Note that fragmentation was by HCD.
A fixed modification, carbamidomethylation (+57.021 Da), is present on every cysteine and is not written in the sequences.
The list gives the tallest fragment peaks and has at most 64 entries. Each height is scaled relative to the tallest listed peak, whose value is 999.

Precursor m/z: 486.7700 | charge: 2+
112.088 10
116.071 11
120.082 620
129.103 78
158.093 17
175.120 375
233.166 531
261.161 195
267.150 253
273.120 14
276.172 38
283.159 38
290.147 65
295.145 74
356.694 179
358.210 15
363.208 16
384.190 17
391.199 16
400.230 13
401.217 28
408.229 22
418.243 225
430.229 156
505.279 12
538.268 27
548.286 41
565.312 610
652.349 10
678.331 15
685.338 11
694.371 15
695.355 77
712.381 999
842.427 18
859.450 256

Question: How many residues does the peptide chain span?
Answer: Residues: 7.

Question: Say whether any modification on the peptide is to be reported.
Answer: No, there is none to report.

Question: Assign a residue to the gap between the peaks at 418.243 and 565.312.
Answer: The gap amounts to 147.069; the matching residue is phenylalanine (F) at residue mass 147.068.

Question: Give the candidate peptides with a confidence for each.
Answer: IFFFKDR (prob. 99%)

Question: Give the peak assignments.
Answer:
y1 175.120
y2 290.147
y3 418.243
y4 565.312
y4²⁺ 283.159
y5 712.381
y5²⁺ 356.694
y6 859.450
y6²⁺ 430.229
b2 261.161
b3 408.229
y1-NH3 158.093
y2-NH3 273.120
y3-H2O 400.230
y3-NH3 401.217
y4-NH3 548.286
y5-H2O 694.371
y5-NH3 695.355
y6-NH3 842.427
b6-NH3²⁺ 391.199
a2 233.166
internal-FF-CO 267.150
internal-FK 276.172
internal-FF 295.145
internal-FFKD 538.268
R-NH3 immonium 112.088
F immonium 120.082

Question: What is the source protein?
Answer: 72 kDa type IV collagenase (MMP2, P08253), residues 485 to 491 (shared; other genes: 1).

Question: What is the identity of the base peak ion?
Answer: Peak at m/z 712.381, assigned y5: the last 5 residues (FFKDR), charge 1+.

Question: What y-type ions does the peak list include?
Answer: y1, y2, y3, y4, y5 and y6.

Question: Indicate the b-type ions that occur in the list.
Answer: b2 and b3.